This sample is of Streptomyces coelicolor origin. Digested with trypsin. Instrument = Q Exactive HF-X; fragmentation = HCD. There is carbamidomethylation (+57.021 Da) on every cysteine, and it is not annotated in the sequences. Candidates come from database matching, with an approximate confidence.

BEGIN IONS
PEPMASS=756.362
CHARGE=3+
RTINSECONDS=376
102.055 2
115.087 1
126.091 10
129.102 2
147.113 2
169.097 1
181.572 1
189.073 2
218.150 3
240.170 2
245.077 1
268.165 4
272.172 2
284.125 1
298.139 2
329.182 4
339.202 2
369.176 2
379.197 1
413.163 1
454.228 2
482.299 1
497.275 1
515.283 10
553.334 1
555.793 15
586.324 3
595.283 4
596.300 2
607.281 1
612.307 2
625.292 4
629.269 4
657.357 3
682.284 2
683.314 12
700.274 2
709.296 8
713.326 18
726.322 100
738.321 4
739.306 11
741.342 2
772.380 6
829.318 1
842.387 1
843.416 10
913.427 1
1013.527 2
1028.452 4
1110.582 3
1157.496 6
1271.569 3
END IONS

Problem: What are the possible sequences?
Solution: KAEPADETADEPK[Acetyl]ADAAPAEAK, firm, 99%

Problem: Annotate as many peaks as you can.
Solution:
m/z 147.113: y1
m/z 218.150: y2
m/z 515.283: y5
m/z 586.324: y6
m/z 657.357: y7
m/z 772.380: y8
m/z 843.416: y9
m/z 1013.527: y10
m/z 1110.582: y11
m/z 555.793: y11(2+)
m/z 329.182: b3
m/z 497.275: b5
m/z 741.342: b7
m/z 842.387: b8
m/z 913.427: b9
m/z 1028.452: b10
m/z 1157.496: b11
m/z 129.102: y1-18
m/z 298.139: b6-17(2+)
m/z 284.125: int. PAD
m/z 339.202: int. PK[Acetyl]A
m/z 369.176: int. AEPA
m/z 454.228: int. PK[Acetyl]AD
m/z 596.300: int. PK[Acetyl]ADAA
m/z 102.055: Imm-E
m/z 126.091: Imm-K(ac)-17

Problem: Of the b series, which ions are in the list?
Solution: b3, b5, b7, b8, b9, b10 and b11.

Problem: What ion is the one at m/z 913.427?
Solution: The ion at m/z 913.427 is b9, corresponding to the first 9 residues (KAEPADETA), charge 1+.

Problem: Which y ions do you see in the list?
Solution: y1, y2, y5, y6, y7, y8, y9, y10 and y11.